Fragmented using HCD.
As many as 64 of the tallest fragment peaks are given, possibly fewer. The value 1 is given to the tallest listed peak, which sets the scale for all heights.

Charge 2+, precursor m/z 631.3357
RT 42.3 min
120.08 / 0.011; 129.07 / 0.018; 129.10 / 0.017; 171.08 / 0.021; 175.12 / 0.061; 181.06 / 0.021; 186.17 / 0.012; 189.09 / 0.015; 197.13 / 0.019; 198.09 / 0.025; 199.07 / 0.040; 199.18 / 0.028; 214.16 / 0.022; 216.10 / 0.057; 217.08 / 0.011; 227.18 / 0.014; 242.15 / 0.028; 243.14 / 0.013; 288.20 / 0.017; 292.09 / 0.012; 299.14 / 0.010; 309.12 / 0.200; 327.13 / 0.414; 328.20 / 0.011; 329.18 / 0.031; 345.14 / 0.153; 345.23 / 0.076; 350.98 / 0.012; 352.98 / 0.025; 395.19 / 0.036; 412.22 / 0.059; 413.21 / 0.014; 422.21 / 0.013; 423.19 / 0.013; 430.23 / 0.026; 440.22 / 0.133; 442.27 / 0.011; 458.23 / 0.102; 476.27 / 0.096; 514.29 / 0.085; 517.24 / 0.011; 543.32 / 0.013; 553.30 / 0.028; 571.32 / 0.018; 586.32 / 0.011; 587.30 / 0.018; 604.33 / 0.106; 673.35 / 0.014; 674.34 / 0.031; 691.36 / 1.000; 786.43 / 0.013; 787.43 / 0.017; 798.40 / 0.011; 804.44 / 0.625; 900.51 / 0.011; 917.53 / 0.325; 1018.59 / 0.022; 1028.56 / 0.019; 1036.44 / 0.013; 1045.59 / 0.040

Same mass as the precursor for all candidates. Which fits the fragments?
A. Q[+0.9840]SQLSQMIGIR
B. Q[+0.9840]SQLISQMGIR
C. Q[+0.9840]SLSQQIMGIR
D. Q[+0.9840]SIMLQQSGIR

B

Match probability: 0.98
What each peak is: 175.12 y1; 288.20 y2; 345.23 y3; 476.27 y4; 604.33 y5; 691.36 y6; 804.44 y7; 917.53 y8; 1045.59 y9; 217.08 b2; 345.14 b3; 458.23 b4; 571.32 b5; 328.20 y3-NH3; 587.30 y5-NH3; 673.35 y6-H2O; 674.34 y6-NH3; 786.43 y7-H2O; 1028.56 y9-NH3; 514.29 y9-H2O 2+; 199.07 b2-H2O; 327.13 b3-H2O; 440.22 b4-H2O; 553.30 b5-H2O; 189.09 a2; 430.23 a4; 543.32 a5; 198.09 int SQ-H2O; 199.18 int LI-CO; 214.16 int QL-CO; 216.10 int SQ; 227.18 int LI; 242.15 int QL; 329.18 int SQL; 442.27 int SQLI